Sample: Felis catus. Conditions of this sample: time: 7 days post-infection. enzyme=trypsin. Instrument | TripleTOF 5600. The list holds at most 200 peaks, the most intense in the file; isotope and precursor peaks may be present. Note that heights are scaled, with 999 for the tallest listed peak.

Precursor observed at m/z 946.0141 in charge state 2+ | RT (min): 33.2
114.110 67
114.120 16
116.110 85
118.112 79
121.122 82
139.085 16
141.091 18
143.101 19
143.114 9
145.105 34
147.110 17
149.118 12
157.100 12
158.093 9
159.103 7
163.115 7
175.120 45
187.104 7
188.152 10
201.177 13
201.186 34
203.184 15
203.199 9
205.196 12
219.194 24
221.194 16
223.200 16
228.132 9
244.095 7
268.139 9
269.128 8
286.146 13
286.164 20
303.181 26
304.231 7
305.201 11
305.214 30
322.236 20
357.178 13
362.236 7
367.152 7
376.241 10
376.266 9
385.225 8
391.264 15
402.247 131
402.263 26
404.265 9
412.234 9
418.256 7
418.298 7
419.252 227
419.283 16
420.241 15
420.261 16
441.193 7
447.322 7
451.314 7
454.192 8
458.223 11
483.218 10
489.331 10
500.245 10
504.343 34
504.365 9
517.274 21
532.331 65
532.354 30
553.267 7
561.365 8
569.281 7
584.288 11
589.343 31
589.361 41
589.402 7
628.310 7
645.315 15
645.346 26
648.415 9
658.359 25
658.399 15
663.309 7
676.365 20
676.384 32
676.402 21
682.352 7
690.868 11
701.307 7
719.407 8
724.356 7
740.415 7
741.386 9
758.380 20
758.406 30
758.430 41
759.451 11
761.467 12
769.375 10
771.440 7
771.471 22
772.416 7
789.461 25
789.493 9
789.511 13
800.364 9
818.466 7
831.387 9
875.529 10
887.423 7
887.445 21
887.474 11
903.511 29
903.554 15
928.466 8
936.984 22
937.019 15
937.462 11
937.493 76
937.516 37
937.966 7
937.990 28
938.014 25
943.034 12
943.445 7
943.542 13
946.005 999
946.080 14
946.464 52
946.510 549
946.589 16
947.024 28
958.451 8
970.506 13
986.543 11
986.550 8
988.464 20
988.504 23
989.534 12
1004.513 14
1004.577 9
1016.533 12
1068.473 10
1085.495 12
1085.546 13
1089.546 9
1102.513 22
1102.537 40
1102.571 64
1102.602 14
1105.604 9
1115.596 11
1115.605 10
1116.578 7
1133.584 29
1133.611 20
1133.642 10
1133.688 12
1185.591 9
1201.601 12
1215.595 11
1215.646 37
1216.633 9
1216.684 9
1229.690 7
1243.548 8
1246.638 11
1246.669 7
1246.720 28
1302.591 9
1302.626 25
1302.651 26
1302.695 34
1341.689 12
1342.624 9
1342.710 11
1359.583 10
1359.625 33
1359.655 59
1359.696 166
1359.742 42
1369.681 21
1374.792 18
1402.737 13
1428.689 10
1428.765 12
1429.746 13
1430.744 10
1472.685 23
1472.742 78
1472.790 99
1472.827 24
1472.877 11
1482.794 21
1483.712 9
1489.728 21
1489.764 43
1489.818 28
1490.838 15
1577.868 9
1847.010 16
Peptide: [iTRAQ8plex]-NLGSINTELQDVQR (0.99)
Formula: C72[13C]7H135N24[15N]O28
Precursor error: +1.2 ppm
Share of listed intensity explained: 62%
Cleavages seen: 13 of 13
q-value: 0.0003
Species: Felis catus
Precursor neutral mass: 1890.014 Da
Residues whose order the peaks leave open: none
Matched peaks: tag reporter 114.110 | tag reporter 114.120 | tag reporter 116.110 | tag reporter 118.112 | tag reporter 121.122 | y1-NH3+ 158.093 | y1+ 175.120 | int(IN) 228.132 | y2-NH3+ 286.146 | y2+ 303.181 | cleaved tag 305.214 | int(LQD) 357.178 | y3-NH3+ 385.225 | a1+ 391.264 | y3+ 402.247 | b1+ 419.252 | int(INTE) 458.223 | y4-NH3+ 500.245 | a2+ 504.343 | y4+ 517.274 | b2+ 532.331 | a3+ 561.365 | b3+ 589.361 | y5-NH3+ 628.310 | b4+ 676.384 | y6-H2O+ 740.415 | y6-NH3+ 741.386 | y6+ 758.406 | b5-H2O+ 771.471 | b5+ 789.461 | a6+ 875.529 | y7+ 887.445 | b6+ 903.511 | precursor-H2O++ 937.019 | precursor-NH3++ 937.493 | precursor-NH3++ 13C 937.990 | precursor++ 946.005 | precursor++ 13C 946.510 | y8-H2O+ 970.506 | b7-H2O+ 986.550 | y8+ 988.504 | b7+ 1004.577 | y9+ 1102.537 | b8-H2O+ 1115.596 | b8-NH3+ 1116.578 | b8+ 1133.611 | y10+ 1215.646 | b9-NH3+ 1229.690 | b9+ 1246.669 | y11+ 1302.651 | y12-H2O+ 1341.689 | y12+ 1359.696 | b11-NH3+ 1472.742 | y13+ 1472.790 | b11+ 1489.764